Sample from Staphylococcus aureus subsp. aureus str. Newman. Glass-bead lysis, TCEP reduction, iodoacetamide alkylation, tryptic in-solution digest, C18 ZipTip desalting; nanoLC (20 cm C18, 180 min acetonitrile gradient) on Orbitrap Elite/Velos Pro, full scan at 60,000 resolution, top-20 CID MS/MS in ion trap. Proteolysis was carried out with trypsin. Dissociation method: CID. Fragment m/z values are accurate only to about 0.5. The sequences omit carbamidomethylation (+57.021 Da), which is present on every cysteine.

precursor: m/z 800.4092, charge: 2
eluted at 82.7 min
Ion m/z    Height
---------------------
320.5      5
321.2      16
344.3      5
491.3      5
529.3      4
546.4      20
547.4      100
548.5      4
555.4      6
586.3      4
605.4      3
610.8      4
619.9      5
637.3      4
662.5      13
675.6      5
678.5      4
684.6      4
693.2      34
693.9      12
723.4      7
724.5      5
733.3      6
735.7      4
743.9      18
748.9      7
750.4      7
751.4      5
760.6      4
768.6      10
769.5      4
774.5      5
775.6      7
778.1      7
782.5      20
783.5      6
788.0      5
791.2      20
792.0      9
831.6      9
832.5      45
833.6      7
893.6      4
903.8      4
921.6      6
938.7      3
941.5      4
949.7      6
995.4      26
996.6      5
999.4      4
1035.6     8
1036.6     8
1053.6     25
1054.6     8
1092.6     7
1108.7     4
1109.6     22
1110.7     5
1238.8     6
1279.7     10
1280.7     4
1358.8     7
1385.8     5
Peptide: LTFENYGLDPEK(+8)R(+10)
Confidence: 99%
Other candidates: none close
PTMs: a heavy SILAC label on K12 and a heavy SILAC label on R13; Calculated monoisotopic mass: 1598.8059 Da; Mass error: -1.3 ppm; Cleavages seen: 10 of 12; Protein match: Transketolase (tkt, P66962); Protein's organism: Staphylococcus aureus; Stretches of unproven order: P10-E11, K12-R13
Matched peaks: {"y2": 321.2, "y4": 547.4, "y5": 662.5, "y6": 775.6, "y7": 832.5, "y8": 995.4, "y9": 1109.6, "y9^2": 555.4, "y10": 1238.8, "y10^2": 619.9, "y11": 1385.8, "y11^2": 693.2, "y12^2": 743.9, "b4": 491.3, "b5": 605.4, "b6": 768.6, "b8": 938.7, "b9": 1053.6, "b11": 1279.7, "y4-H2O": 529.3, "y9-NH3": 1092.6, "y9-H2O^2": 546.4, "b3-H2O": 344.3, "b6-H2O": 750.4, "b9-H2O": 1035.6, "y4 M+1": 548.5, "b6 M+1": 769.5, "y7 M+1": 833.6, "y8 M+1": 996.6, "b9 M+1": 1054.6, "y9 M+1": 1110.7, "b11 M+1": 1280.7}